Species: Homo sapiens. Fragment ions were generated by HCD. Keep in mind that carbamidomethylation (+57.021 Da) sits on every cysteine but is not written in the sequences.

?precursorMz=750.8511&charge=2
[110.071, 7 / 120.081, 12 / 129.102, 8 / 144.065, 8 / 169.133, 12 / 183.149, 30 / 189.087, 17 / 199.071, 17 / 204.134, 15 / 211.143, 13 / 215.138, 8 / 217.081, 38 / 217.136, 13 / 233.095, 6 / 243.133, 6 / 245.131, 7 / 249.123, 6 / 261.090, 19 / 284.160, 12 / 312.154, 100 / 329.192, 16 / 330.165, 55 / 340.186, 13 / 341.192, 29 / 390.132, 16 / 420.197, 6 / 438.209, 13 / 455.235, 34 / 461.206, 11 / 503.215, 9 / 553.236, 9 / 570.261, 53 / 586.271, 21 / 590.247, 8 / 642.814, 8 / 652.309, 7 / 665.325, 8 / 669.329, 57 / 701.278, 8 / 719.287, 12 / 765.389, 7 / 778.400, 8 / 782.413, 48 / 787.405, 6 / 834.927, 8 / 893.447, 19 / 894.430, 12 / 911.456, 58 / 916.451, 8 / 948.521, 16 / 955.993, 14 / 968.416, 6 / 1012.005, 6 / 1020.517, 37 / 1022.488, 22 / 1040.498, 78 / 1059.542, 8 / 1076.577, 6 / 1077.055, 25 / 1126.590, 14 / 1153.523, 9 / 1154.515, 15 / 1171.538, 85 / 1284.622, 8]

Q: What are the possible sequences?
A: DTIMEELVDNHGK (very strong)

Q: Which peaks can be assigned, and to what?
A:
204.134 y2
341.192 y3
455.235 y4
570.261 y5
669.329 y6
782.413 y7
911.456 y8
1040.498 y9
1171.538 y10
586.271 y10 2+
1284.622 y11
642.814 y11 2+
217.081 b2
330.165 b3
461.206 b4
590.247 b5
719.287 b6
129.102 y1-H2O
438.209 y4-NH3
553.236 y5-NH3
652.309 y6-NH3
765.389 y7-NH3
893.447 y8-H2O
894.430 y8-NH3
1022.488 y9-H2O
1153.523 y10-H2O
1154.515 y10-NH3
199.071 b2-H2O
312.154 b3-H2O
701.278 b6-H2O
189.087 a2
215.138 int TI
217.136 int IM-CO
233.095 int ME-CO
243.133 int EL
245.131 int IM
261.090 int ME
390.132 int MEE
503.215 int IMEE
110.071 imm(H)